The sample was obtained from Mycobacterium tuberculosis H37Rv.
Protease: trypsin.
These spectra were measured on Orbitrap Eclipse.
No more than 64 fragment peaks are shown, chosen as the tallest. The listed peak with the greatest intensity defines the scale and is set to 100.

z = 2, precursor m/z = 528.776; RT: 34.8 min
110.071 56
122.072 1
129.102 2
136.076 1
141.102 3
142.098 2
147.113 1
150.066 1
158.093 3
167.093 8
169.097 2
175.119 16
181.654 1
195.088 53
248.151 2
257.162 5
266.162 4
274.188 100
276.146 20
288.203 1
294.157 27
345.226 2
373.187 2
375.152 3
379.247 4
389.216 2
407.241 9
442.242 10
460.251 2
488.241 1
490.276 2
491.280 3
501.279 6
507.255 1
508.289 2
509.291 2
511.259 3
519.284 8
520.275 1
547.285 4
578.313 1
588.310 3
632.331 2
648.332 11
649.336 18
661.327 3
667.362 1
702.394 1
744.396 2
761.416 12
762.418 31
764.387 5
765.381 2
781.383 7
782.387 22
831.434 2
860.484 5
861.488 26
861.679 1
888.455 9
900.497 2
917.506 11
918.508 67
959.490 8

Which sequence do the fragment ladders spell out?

The precursor, m/z 528.776 with charge state 2+, has neutral mass 1055.537 Da.

y ions: C-terminus first, starting mass water plus a proton (19.018):
y1 175.119: +156.101 = R
y2 274.188: +99.069 = V
y3 345.226: +71.038 = A
y4 460.251: +115.025 = D
y6 661.327: +201.076 = a gap, perhaps N + S
y8 831.434: +170.107 = a gap, perhaps A + V, or G + L/I
y9 888.455: +57.021 = G
y10 959.490: +71.035 = A
From the end of the y ladder to the whole peptide (MH+): 97.05 = P

Result: PAG<gap 170.107><gap 201.076>DAVR, incomplete where a mass is shown.

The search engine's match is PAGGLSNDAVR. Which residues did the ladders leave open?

GL accounts for the 170.107 gap (calc. 170.106).
SN accounts for the 201.076 gap (calc. 201.075).
Total: 1055.536 Da calculated, 1055.537 Da from the precursor.

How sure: 0.98
Annotation: a2 141.102, y1-NH3 158.093, b2 169.097, y1 175.119, y2-NH3 257.162, y2 274.188, y3 345.226, y4-H2O 442.242, y4 460.251, y6 661.327, y8 831.434, y9 888.455, y10 959.490